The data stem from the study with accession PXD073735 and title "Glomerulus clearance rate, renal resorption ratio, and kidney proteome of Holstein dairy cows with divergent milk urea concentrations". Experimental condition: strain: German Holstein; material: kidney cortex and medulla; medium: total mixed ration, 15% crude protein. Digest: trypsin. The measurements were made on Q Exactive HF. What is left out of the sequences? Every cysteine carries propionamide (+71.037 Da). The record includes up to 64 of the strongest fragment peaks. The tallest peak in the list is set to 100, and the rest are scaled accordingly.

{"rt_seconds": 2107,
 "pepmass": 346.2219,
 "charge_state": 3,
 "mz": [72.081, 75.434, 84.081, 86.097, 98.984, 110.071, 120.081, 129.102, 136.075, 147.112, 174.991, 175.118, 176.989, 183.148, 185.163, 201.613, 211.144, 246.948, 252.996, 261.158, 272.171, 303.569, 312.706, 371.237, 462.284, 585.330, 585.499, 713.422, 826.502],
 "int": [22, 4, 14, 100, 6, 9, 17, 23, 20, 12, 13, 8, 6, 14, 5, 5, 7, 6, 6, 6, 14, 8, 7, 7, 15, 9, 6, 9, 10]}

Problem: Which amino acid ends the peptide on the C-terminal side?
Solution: Arginine, written R.

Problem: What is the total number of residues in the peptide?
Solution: Residue count: 9.

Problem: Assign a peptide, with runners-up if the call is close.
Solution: IPLKDVVPR, confident

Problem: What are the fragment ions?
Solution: 175.118: y1, 272.171: y2, 371.237: y3, 585.330: y5, 713.422: y6, 826.502: y7, 462.284: y8^2, 211.144: b2, 183.148: a2, 72.081: imm V, 84.081: imm K-NH3, 86.097: imm L/I

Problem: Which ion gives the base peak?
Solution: For m/z 86.097, the assignment is imm L/I: the immonium ion of leucine or isoleucine.

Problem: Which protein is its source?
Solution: Tyrosine-protein kinase CSK (CSK, Q0VBZ0), residues 390 to 398.

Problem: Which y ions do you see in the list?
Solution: y1, y2, y3, y5, y6, y7 and y8.